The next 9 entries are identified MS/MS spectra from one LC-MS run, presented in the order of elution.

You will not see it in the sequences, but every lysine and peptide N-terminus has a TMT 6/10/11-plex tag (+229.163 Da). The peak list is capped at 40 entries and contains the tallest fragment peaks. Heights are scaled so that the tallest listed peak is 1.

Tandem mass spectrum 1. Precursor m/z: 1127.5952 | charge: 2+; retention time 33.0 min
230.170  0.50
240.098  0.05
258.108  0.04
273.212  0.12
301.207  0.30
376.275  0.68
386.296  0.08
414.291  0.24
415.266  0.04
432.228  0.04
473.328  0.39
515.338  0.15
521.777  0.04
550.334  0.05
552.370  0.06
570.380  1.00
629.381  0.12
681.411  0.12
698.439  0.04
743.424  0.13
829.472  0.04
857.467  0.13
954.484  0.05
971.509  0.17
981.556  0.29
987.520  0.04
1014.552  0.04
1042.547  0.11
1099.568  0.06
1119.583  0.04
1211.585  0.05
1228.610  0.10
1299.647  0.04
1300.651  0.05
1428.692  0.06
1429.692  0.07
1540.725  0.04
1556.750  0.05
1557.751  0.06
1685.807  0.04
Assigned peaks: {"376.28": "y(1)", "473.33": "y(2)", "570.38": "y(3)", "698.44": "y(4)", "301.21": "b(1)", "414.29": "b(2)", "515.34": "b(3)", "629.38": "b(4)", "743.42": "b(5)", "857.47": "b(6)", "971.51": "b(7)", "1042.55": "b(8)", "1099.57": "b(9)", "1228.61": "b(10)", "1299.65": "b(11)", "1428.69": "b(12)", "1556.75": "b(13)", "552.37": "y(3)-H2O", "681.41": "y(4)-NH3", "954.48": "b(7)-NH3", "1211.59": "b(10)-NH3", "273.21": "a(1)", "386.30": "a(2)", "829.47": "a(6)", "1014.55": "a(8)", "240.10": "internal-EQ-H2O", "258.11": "internal-EQ", "230.17": "cleaved tag", "1300.65": "b(11) isotope", "1429.69": "b(12) isotope", "1557.75": "b(13) isotope"}
Ranking:
- ALTNNNNAGEAEQQPPK (confidence 0.99)
Mods: only the fixed ones
Share of listed intensity explained: 89%
Order not fixed by the main ion series: none

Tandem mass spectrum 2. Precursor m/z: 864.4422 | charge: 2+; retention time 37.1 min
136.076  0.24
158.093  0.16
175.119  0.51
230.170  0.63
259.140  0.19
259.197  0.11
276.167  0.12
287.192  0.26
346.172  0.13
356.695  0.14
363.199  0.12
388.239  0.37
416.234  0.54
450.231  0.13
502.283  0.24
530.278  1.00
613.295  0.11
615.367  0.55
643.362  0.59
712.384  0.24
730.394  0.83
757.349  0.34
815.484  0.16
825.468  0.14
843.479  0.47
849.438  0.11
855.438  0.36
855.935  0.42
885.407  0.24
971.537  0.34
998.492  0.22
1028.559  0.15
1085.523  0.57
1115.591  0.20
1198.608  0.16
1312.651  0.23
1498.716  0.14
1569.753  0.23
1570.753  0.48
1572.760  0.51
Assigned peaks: {"175.12": "y(1)", "276.17": "y(2)", "363.20": "y(3)", "450.23": "y(4)", "613.30": "y(5)", "757.35": "y(7)", "885.41": "y(8)", "998.49": "y(9)", "1085.52": "y(10)", "1198.61": "y(11)", "1312.65": "y(12)", "287.19": "b(1)", "416.23": "b(2)", "530.28": "b(3)", "643.36": "b(4)", "730.39": "b(5)", "843.48": "b(6)", "971.54": "b(7)", "1028.56": "b(8)", "1115.59": "b(9)", "158.09": "y(1)-NH3", "259.14": "y(2)-NH3", "346.17": "y(3)-NH3", "712.38": "b(5)-H2O", "825.47": "b(6)-H2O", "259.20": "a(1)", "388.24": "a(2)", "502.28": "a(3)", "615.37": "a(4)", "815.48": "a(6)", "855.44": "parent-H2O 2+", "855.94": "parent-NH3 2+", "136.08": "Imm-Y", "230.17": "cleaved tag"}
Ranking:
- GENISLQGSYSSTR (confidence 0.99)
Mods: only the fixed ones
Share of listed intensity explained: 87%
Order not fixed by the main ion series: none

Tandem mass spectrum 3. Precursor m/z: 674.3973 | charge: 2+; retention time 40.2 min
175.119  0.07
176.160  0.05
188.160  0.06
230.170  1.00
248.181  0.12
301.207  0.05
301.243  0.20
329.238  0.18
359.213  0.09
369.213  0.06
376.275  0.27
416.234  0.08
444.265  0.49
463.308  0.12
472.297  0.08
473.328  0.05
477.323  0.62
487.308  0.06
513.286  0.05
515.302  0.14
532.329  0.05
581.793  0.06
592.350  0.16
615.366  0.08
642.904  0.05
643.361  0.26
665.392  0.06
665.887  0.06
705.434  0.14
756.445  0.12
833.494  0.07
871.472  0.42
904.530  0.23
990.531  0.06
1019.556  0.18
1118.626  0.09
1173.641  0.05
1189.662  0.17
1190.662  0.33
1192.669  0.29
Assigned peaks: {"376.28": "y(1)", "477.32": "y(2)", "592.35": "y(3)", "705.43": "y(4)", "833.49": "y(5)", "904.53": "y(6)", "1019.56": "y(7)", "329.24": "b(1)", "444.27": "b(2)", "515.30": "b(3)", "643.36": "b(4)", "756.45": "b(5)", "871.47": "b(6)", "301.24": "a(1)", "487.31": "a(3)", "615.37": "a(4)", "665.39": "parent-H2O 2+", "665.89": "parent-NH3 2+", "230.17": "cleaved tag"}
Ranking:
- VDAQLDTK (confidence 0.99)
Mods: only the fixed ones
Share of listed intensity explained: 70%
Order not fixed by the main ion series: none

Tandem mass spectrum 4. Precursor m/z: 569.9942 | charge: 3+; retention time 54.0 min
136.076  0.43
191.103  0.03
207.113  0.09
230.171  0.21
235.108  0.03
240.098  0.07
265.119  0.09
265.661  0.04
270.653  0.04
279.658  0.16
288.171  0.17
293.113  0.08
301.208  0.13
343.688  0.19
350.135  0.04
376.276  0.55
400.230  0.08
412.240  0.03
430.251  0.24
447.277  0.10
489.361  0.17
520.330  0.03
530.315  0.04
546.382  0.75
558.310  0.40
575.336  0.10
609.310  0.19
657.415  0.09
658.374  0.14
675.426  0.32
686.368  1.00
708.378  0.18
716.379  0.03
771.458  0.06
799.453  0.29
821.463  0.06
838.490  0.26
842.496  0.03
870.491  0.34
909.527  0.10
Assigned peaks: {"376.28": "y(1)", "489.36": "y(2)", "546.38": "y(3)", "675.43": "y(4)", "838.49": "y(5)", "909.53": "y(6)", "301.21": "b(1)", "430.25": "b(2)", "558.31": "b(3)", "686.37": "b(4)", "799.45": "b(5)", "870.49": "b(6)", "657.42": "y(4)-H2O", "821.46": "y(5)-NH3", "412.24": "b(2)-H2O", "530.32": "a(3)", "658.37": "a(4)", "771.46": "a(5)", "842.50": "a(6)", "207.11": "internal-AY-CO", "235.11": "internal-AY", "265.12": "internal-YE-CO", "293.11": "internal-YE", "350.14": "internal-YEG", "136.08": "Imm-Y", "230.17": "cleaved tag"}
Ranking:
- AEQQLAYEGLK (confidence 0.99)
Mods: only the fixed ones
Share of listed intensity explained: 81%
Order not fixed by the main ion series: none

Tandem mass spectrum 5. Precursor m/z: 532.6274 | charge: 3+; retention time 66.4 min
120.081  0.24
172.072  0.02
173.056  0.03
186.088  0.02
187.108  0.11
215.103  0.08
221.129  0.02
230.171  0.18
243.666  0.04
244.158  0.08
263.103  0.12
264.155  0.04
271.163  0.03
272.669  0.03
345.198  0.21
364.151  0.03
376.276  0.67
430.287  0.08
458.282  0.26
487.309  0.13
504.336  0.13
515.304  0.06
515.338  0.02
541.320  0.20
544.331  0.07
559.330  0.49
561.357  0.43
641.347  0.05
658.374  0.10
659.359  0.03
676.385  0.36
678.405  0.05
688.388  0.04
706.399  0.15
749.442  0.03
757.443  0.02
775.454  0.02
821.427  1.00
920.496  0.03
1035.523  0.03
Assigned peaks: {"376.28": "y(1)", "504.34": "y(2)", "561.36": "y(3)", "676.39": "y(4)", "775.45": "y(5)", "345.20": "b(1)", "458.28": "b(2)", "559.33": "b(3)", "706.40": "b(4)", "821.43": "b(5)", "920.50": "b(6)", "1035.52": "b(7)", "487.31": "y(2)-NH3", "244.16": "y(2)-NH3 2+", "544.33": "y(3)-NH3", "272.67": "y(3)-NH3 2+", "658.37": "y(4)-H2O", "659.36": "y(4)-NH3", "757.44": "y(5)-H2O", "541.32": "b(3)-H2O", "688.39": "b(4)-H2O", "430.29": "a(2)", "678.41": "a(4)", "173.06": "internal-DG", "186.09": "internal-GQ", "187.11": "internal-DV-CO", "215.10": "internal-DV", "263.10": "internal-FD", "364.15": "internal-TFD", "120.08": "Imm-F", "230.17": "cleaved tag"}
Ranking:
- DITFDVDGQK (confidence 0.99)
Mods: only the fixed ones
Share of listed intensity explained: 95%
Order not fixed by the main ion series: none

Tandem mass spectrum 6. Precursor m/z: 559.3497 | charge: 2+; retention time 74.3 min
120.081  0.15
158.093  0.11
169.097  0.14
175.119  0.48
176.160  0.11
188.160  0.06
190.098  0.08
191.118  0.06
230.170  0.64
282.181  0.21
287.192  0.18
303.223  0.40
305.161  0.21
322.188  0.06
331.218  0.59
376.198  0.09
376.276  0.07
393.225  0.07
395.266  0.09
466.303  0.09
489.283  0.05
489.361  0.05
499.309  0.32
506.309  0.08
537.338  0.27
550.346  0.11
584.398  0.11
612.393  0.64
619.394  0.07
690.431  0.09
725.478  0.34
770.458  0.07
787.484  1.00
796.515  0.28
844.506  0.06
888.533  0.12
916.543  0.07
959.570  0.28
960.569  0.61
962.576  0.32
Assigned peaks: {"175.12": "y(1)", "322.19": "y(2)", "393.23": "y(3)", "506.31": "y(4)", "619.39": "y(5)", "690.43": "y(6)", "787.48": "y(7)", "331.22": "b(1)", "499.31": "b(3)", "612.39": "b(4)", "725.48": "b(5)", "796.52": "b(6)", "158.09": "y(1)-NH3", "305.16": "y(2)-NH3", "376.20": "y(3)-NH3", "489.28": "y(4)-NH3", "770.46": "y(7)-NH3", "303.22": "a(1)", "584.40": "a(4)", "550.35": "parent-H2O 2+", "169.10": "internal-PA", "282.18": "internal-PAI", "395.27": "internal-PAIL", "466.30": "internal-PAILA", "120.08": "Imm-F", "230.17": "cleaved tag"}
Ranking:
- TPAILAFR (confidence 0.99)
Mods: only the fixed ones
Share of listed intensity explained: 74%
Order not fixed by the main ion series: none

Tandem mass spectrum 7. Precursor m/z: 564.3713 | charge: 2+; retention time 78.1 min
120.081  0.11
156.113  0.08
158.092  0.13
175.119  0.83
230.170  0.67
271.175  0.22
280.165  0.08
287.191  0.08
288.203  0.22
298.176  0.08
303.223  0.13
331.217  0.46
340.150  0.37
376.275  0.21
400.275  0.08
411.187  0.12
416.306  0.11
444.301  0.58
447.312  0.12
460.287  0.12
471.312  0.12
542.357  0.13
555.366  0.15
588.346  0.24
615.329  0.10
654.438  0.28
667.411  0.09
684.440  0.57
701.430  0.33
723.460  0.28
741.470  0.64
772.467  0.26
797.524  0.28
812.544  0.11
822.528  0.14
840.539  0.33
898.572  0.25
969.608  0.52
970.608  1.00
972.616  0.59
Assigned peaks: {"175.12": "y(1)", "288.20": "y(2)", "684.44": "y(6)", "797.52": "y(7)", "331.22": "b(1)", "444.30": "b(2)", "654.44": "b(4)", "741.47": "b(5)", "840.54": "b(6)", "158.09": "y(1)-NH3", "271.18": "y(2)-NH3", "667.41": "y(6)-NH3", "723.46": "b(5)-H2O", "822.53": "b(6)-H2O", "303.22": "a(1)", "416.31": "a(2)", "812.54": "a(6)", "555.37": "parent-H2O 2+", "280.17": "internal-PLS-H2O", "298.18": "internal-PLS", "230.17": "cleaved tag"}
Ranking:
- TLPLSVLR (confidence 0.99)
Mods: only the fixed ones
Share of listed intensity explained: 57%
Order not fixed by the main ion series: P3-L4

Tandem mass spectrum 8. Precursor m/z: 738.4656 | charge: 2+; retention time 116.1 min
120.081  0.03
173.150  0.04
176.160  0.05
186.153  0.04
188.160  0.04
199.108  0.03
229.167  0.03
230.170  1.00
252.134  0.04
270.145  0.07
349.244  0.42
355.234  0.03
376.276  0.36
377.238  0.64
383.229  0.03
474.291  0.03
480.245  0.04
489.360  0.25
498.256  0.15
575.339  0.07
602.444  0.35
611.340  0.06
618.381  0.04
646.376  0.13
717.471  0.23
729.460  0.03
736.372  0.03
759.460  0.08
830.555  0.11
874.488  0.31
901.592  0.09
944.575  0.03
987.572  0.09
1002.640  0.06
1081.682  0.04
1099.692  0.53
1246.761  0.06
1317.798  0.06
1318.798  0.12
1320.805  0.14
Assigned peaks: {"376.28": "y(1)", "489.36": "y(2)", "602.44": "y(3)", "717.47": "y(4)", "830.56": "y(5)", "901.59": "y(6)", "1002.64": "y(7)", "1099.69": "y(8)", "377.24": "b(1)", "474.29": "b(2)", "575.34": "b(3)", "646.38": "b(4)", "759.46": "b(5)", "874.49": "b(6)", "987.57": "b(7)", "1081.68": "y(8)-H2O", "349.24": "a(1)", "618.38": "a(4)", "729.46": "parent-H2O 2+", "199.11": "internal-PT", "252.13": "internal-PTA-H2O", "270.15": "internal-PTA", "383.23": "internal-PTAI", "498.26": "internal-PTAID", "611.34": "internal-PTAIDI", "120.08": "Imm-F", "230.17": "cleaved tag"}
Ranking:
- FPTAIDILK (confidence 0.99)
Mods: only the fixed ones
Share of listed intensity explained: 88%
Order not fixed by the main ion series: none

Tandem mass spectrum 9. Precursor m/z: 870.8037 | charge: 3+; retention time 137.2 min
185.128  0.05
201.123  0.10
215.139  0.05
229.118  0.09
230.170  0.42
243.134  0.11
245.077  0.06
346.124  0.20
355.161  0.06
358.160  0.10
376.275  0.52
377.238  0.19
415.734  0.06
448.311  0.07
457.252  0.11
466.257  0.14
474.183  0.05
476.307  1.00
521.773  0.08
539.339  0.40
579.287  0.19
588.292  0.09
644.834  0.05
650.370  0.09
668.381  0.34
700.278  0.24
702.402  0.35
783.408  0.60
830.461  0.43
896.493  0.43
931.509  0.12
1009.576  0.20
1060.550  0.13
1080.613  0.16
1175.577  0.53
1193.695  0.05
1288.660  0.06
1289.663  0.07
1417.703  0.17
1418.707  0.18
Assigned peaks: {"376.28": "y(1)", "539.34": "y(2)", "668.38": "y(3)", "783.41": "y(4)", "896.49": "y(5)", "1009.58": "y(6)", "1080.61": "y(7)", "1193.70": "y(8)", "377.24": "b(1)", "476.31": "b(2)", "702.40": "b(4)", "830.46": "b(5)", "931.51": "b(6)", "1060.55": "b(7)", "1175.58": "b(8)", "1288.66": "b(9)", "1417.70": "b(10)", "650.37": "y(3)-H2O", "448.31": "a(2)", "185.13": "internal-IA", "201.12": "internal-DL-CO", "215.14": "internal-LE-CO", "229.12": "internal-DL", "243.13": "internal-LE", "245.08": "internal-ED", "346.12": "internal-TED", "355.16": "internal-PEQ", "358.16": "internal-EDL", "474.18": "internal-QTED", "700.28": "internal-PEQTED", "230.17": "cleaved tag", "1289.66": "b(9) isotope", "1418.71": "b(10) isotope"}
Ranking:
- FVPEQTEDLEIAILDEYK (confidence 0.99)
Mods: only the fixed ones
Share of listed intensity explained: 91%
Order not fixed by the main ion series: P3-E4

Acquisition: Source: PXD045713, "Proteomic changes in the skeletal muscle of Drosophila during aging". The sample under study is from Drosophila melanogaster. Sample conditions: run type: fraction series; strain: w1118; material: thorax (skeletal muscle), male; mixed conditions: age 1 week and 8 weeks; fraction: 11. The proteins had been digested by trypsin. For these measurements the instrument was Orbitrap Fusion and fragmentation was done by HCD.